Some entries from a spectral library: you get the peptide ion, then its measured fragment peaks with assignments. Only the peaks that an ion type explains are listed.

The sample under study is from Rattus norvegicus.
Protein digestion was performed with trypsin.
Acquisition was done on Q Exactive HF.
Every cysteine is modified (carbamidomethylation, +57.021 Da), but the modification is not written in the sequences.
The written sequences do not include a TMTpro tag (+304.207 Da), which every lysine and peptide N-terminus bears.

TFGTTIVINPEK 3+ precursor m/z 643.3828
• (120.081, 166) = imm F
• (305.215, 264) = intact tag
• (440.284, 160) = IVIN internal
• (451.320, 870) = y1
• (582.361, 164) = a3
• (610.352, 100) = b3
• (677.416, 999) = y3
• (693.389, 143) = b4-H2O
• (711.401, 148) = b4
• (791.459, 171) = y4
• (794.437, 818) = b5-H2O
• (907.522, 262) = b6-H2O
• (925.532, 452) = b6
• (1024.601, 308) = b7
Est. probability: 0.99

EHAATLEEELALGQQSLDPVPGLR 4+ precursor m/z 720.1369
• (175.119, 36) = y1
• (186.087, 41) = GQ internal
• (425.251, 64) = y4-NH3
• (434.257, 23) = b1
• (442.277, 224) = y4
• (571.316, 79) = b2
• (638.399, 660) = y6
• (642.354, 79) = b3
• (713.390, 89) = b4
• (753.426, 132) = y7
• (796.427, 128) = b5-H2O
• (814.438, 135) = b5
• (866.509, 66) = y8
• (899.527, 21) = a6
• (909.511, 58) = b6-H2O
• (927.522, 76) = b6
• (953.542, 134) = y9
• (1028.570, 19) = a7
• (1056.565, 230) = b7
• (1064.574, 26) = y10-NH3
• (1081.601, 50) = y10
• (1157.613, 25) = a8
• (1167.594, 25) = b8-H2O
• (1185.607, 320) = b8
• (1266.683, 35) = y12
• (1286.655, 72) = b22-H2O^2
• (1296.639, 66) = b9-H2O
• (1314.650, 999) = b9
• (1399.739, 46) = a10
• (1409.724, 47) = b10-H2O
• (1427.734, 362) = b10
• (1480.761, 42) = b11-H2O
• (1498.772, 247) = b11
• (1611.855, 19) = b12
Est. probability: 0.99

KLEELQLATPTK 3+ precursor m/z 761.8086
• (305.214, 125) = intact tag
• (451.320, 218) = y1
• (552.368, 110) = y2
• (649.420, 860) = y3
• (750.468, 334) = y4
• (821.506, 222) = y5
• (934.590, 95) = y6
• (979.643, 110) = b3
• (1062.644, 332) = y7
• (1080.690, 75) = a4
• (1108.685, 341) = b4
• (1193.774, 75) = a5
• (1221.770, 366) = b5
• (1321.834, 216) = a6
• (1349.829, 999) = b6
• (1434.918, 73) = a7
• (1462.913, 529) = b7
• (1533.950, 416) = b8
• (1616.986, 72) = b9-H2O
• (1634.998, 163) = b9
Est. probability: 0.98

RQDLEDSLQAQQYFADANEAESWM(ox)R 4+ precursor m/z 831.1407
• (120.081, 245) = imm F
• (136.076, 291) = imm Y
• (175.119, 45) = y1
• (200.103, 71) = QA internal
• (595.266, 89) = y4
• (660.310, 57) = y5-CH4SO
• (704.401, 65) = b3
• (724.309, 68) = y5
• (731.346, 85) = y6-CH4SO
• (795.346, 107) = y6
• (860.390, 45) = y7-CH4SO
• (974.433, 78) = y8-CH4SO
• (1038.431, 57) = y8
• (1045.469, 60) = y9-CH4SO
• (1061.552, 213) = b6
• (1130.576, 78) = b7-H2O
• (1148.587, 333) = b7
• (1160.496, 69) = y10-CH4SO
• (1224.495, 46) = y10
• (1231.532, 64) = y11-CH4SO
• (1233.676, 92) = a8
• (1243.660, 90) = b8-H2O
• (1261.671, 439) = b8
• (1295.532, 44) = y11
• (1361.735, 128) = a9
• (1378.602, 46) = y12-CH4SO
• (1389.729, 999) = b9
• (1460.767, 539) = b10
• (1560.831, 95) = a11
• (1588.825, 499) = b11
• (1688.889, 83) = a12
• (1699.859, 72) = b12-NH3
• (1716.883, 610) = b12
• (1879.947, 238) = b13
Est. probability: 0.99